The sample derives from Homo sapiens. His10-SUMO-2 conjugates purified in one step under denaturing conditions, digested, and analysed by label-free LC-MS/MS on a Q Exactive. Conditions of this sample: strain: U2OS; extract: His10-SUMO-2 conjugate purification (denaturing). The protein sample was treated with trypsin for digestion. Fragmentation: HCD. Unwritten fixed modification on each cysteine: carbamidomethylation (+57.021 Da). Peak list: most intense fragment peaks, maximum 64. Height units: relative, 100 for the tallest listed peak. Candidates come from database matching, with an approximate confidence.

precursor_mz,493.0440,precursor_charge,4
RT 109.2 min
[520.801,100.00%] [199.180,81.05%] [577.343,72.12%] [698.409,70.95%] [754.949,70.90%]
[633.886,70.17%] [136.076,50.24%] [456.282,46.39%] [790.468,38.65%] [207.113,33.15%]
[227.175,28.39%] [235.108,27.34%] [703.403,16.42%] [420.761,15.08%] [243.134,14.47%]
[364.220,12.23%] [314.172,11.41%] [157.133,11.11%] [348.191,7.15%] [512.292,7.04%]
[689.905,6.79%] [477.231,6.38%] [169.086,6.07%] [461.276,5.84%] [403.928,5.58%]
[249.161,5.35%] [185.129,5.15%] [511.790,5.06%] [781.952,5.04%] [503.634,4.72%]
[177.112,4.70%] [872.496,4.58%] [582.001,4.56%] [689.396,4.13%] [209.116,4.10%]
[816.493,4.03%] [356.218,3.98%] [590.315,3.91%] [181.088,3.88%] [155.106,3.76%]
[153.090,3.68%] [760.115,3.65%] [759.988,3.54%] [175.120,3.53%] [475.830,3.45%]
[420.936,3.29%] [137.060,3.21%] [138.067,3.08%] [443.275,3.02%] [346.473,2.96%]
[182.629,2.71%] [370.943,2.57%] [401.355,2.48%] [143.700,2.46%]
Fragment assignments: 175.120 = y1, 364.220 = y6^2, 420.761 = y7^2, 456.282 = y8^2, 520.801 = y9^2, 577.343 = y10^2, 633.886 = y11^2, 698.409 = y12^2, 754.949 = y13^2, 503.634 = y13^3, 790.468 = y14^2, 227.175 = b2, 461.276 = b4, 703.403 = b6, 816.493 = b7, 512.292 = y9-NH3^2, 689.396 = y12-H2O^2, 781.952 = y14-NH3^2, 199.180 = a2, 157.133 = internal AL-CO, 185.129 = internal AL, 207.113 = internal YA-CO, 235.108 = internal YA, 243.134 = internal LE, 314.172 = internal ALE, 348.191 = internal LYA, 356.218 = internal LEI, 477.231 = internal YALE, 136.076 = immonium Y
Best match: LLYALEIIEALGKPNRR
Confidence in the match: confident
Mods: none
Elemental formula: C90H153N25O24
Share of listed intensity explained: 89%
Cleavages seen: 11 of 16
Protein match: Ubiquitin carboxyl-terminal hydrolase 34 (USP34, Q70CQ2)
Protein positions: 1437-1453
Species: Homo sapiens
Order not fixed by the main ion series: G12-R16